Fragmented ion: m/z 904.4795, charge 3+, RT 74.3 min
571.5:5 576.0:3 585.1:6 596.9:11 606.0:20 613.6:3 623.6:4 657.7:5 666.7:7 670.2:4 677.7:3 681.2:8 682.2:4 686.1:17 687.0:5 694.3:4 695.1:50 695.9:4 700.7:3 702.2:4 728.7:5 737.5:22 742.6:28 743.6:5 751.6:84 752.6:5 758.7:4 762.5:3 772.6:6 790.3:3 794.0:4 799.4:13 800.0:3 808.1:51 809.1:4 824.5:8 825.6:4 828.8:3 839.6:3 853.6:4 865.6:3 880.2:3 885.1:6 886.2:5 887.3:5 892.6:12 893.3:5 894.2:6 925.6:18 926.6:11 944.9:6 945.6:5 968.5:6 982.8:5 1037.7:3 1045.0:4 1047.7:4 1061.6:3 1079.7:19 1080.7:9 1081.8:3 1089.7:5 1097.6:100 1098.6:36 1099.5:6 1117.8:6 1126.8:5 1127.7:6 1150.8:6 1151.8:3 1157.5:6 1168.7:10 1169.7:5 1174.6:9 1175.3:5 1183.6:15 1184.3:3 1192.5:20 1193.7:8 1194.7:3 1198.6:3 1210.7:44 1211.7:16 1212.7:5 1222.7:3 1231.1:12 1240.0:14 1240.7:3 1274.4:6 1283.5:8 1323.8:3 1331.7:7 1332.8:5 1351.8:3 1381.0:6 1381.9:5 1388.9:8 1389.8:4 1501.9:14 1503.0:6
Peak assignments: y10 (1097.6), b14(2+) (751.6), b15(2+) (808.1), b13(2+) (695.1), y11 (1210.7), y10 isotope (1098.6), y6 (737.5), y11(2+) (606.0), y8 (925.6), b13-H2O(2+) (686.1), y11 isotope (1211.7), b22(2+) (1183.6), b14 (1501.9), b23(2+) (1240.0), y8 isotope (926.6), b11 (1168.7), y7 (824.5), b13 (1388.9), b12 (1331.7), b14 isotope (1503.0), b11 isotope (1169.7), b12 isotope (1332.8), b13 isotope (1389.8), y7 isotope (825.6), b8 (853.6), y12 (1323.8)
Top hit: EGLVANRIDSLYGIIN(deam)GTSNYLLSK (confidence 98%)
Modifications: deamidation on N16
Mass error: -0.4 ppm
Bonds covered: 11 of 24
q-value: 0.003
Neutral mass: 2710.417 Da
Residues whose order the peaks leave open: E1-I8, D9-L11, N16-G17, N20-L22, S24-K25

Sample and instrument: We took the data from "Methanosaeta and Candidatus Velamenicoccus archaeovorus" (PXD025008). Experimental condition: run type: fraction series; organism: Methanosaeta and Candidatus Velamenicoccus archaeovorus (enrichment culture); material: cells; medium: methanogenic medium with limonene as carbon source; extract: 10 000 S pellet (10kS cells); fraction: gel slice 01. The sample was digested using trypsin. Instrument: LTQ Orbitrap Velos (fragmentation by CID). Fragment m/z values are accurate only to about 0.5.